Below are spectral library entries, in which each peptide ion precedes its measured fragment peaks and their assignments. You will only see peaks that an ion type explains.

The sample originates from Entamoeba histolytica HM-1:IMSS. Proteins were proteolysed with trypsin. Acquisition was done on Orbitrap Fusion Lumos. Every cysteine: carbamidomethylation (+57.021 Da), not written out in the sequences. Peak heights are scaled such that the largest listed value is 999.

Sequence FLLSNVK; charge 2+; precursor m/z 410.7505
86.096/425 L/I immonium
87.055/70 N immonium
120.081/999 F immonium
129.102/43 y1-H2O
130.086/24 y1-NH3
147.113/65 y1
173.128/15 int(LS-CO)
199.180/22 int(LL-CO)
201.123/17 int(LS)
202.082/48 int(SN)
227.175/14 int(LL)
233.165/473 a2
246.181/57 y2
261.160/82 b2
297.155/30 int(LSN-H2O)
301.150/22 int(SNV)
315.166/110 int(LSN)
343.198/25 y3-NH3
360.224/52 y3
414.235/43 int(LSNV)
428.251/11 int(LLSN)
430.227/16 y4-NH3
447.256/173 y4
542.330/31 y5-H2O
560.340/543 y5
673.423/163 y6
Posterior probability: 99%

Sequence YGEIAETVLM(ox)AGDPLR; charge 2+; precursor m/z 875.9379
175.119/149 y1
185.129/37 int(IA)
187.071/94 int(GE)
193.097/59 a2
201.087/55 int(AE)
215.139/66 int(EI-CO)
221.092/474 b2
243.134/70 int(EI)
284.125/37 int(AET-H2O)
300.155/164 int(GEI)
302.135/29 int(AET)
314.172/52 int(EIA)
322.139/83 a3
350.135/999 b3
368.228/49 y3-NH3
371.192/100 int(GEIA)
383.192/38 int(GDPL)
385.256/976 y3
435.224/131 a4
463.219/121 b4
500.282/59 y4
506.261/52 a5
534.254/67 b5
557.304/138 y5
628.341/242 y6
663.296/38 b6
711.378/138 y7-CH4SO
746.336/59 b7-H2O
764.348/40 b7
775.376/252 y7
824.462/327 y8-CH4SO
845.399/50 b8-H2O
888.460/484 y8
923.530/175 y9-CH4SO
987.528/237 y9
1024.578/365 y10-CH4SO
1088.576/395 y10
1153.620/371 y11-CH4SO
1199.607/47 y11-H2O
1217.619/393 y11
1224.658/483 y12-CH4SO
1270.650/55 y12-H2O
1271.638/30 y12-NH3
1288.655/523 y12
1337.743/80 y13-CH4SO
1401.737/100 y13
Posterior probability: 99%

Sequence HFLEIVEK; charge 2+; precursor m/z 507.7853
110.071/999 H immonium
120.081/215 F immonium
129.102/431 y1-H2O
130.086/272 y1-NH3
147.113/416 y1
215.139/109 int(LE-CO)
233.165/43 int(FL-CO)
243.134/87 int(LE)
257.140/294 a2
258.145/304 y2-H2O
261.159/47 int(FL)
276.155/166 y2
285.135/353 b2
356.218/70 int(LEI)
375.224/125 y3
380.209/89 b3-H2O
390.203/113 int(FLE)
398.218/69 b3
488.307/77 y4
503.286/61 int(FLEI)
527.261/335 b4
612.350/86 a5
617.350/49 y5
640.345/328 b5
711.420/41 a6
730.434/202 y6
739.412/113 b6
868.456/36 b7
877.501/202 y7
Posterior probability: 99%